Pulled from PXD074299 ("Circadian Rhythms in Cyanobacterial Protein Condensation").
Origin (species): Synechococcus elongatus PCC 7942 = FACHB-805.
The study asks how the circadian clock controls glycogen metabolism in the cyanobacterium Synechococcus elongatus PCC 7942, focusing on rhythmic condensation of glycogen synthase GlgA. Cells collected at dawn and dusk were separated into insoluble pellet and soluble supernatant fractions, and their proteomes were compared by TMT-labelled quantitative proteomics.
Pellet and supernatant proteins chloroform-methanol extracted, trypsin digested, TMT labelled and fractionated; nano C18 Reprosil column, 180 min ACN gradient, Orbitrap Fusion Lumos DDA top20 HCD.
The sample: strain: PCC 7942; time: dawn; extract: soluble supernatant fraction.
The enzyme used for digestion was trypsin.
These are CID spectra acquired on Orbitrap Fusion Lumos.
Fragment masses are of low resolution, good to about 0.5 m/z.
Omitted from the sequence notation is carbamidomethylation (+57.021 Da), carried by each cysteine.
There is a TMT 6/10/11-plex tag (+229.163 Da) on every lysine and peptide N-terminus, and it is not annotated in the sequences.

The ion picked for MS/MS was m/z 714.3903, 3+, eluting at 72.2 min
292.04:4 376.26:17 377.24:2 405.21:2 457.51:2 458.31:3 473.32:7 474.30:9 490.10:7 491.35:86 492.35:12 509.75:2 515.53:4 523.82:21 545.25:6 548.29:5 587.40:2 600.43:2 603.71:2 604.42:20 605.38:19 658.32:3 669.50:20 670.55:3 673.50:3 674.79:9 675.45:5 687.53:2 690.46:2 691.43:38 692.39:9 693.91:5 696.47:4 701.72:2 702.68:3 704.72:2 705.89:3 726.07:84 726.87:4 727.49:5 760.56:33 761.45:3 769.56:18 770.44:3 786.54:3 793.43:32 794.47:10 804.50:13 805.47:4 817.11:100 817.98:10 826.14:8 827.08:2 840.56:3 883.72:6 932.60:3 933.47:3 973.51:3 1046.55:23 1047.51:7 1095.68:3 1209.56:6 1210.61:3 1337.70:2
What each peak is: y1 at 376.26 | y2 at 491.35 | y3 at 604.42 | y4 at 691.43 | y5 at 804.50 | y6 at 932.60 | y7 at 1095.68 | y7(2+) at 548.29 | y10(2+) at 674.79 | b2 at 458.31 | b5 at 793.43 | b8 at 1046.55 | b8(2+) at 523.82 | b9 at 1209.56 | b10 at 1337.70 | b10(2+) at 669.50 | b11(2+) at 726.07 | b12(2+) at 769.56 | b13(2+) at 826.14 | y2-18 at 473.32 | y3-17 at 587.40 | y4-18 at 673.50 | y5-18 at 786.54 | b12-18(2+) at 760.56 | b13-18(2+) at 817.11 | b7(2+) or y2-17 at 474.30 | y1 M+1 at 377.24 | y2 M+1 at 492.35 | y4 M+1 at 692.39 | b5 M+1 at 794.47 | y5 M+1 at 805.47 | b8 M+1 at 1047.51 | b9 M+1 at 1210.61
Peptide candidates: {"EVTSM[Oxidation]PGVYQLSIDK": "very high"}
Mods: oxidation on M5
Elemental formula: C89[13C]8H159N19[15N]2O30S
Monoisotopic mass: 2140.1492 Da
Mass error: -0.0 ppm
Intensity explained: 83%
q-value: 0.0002
Neutral mass: 2140.149 Da
Residues the ladder does not order: E1-V2, T3-M5, P6-V8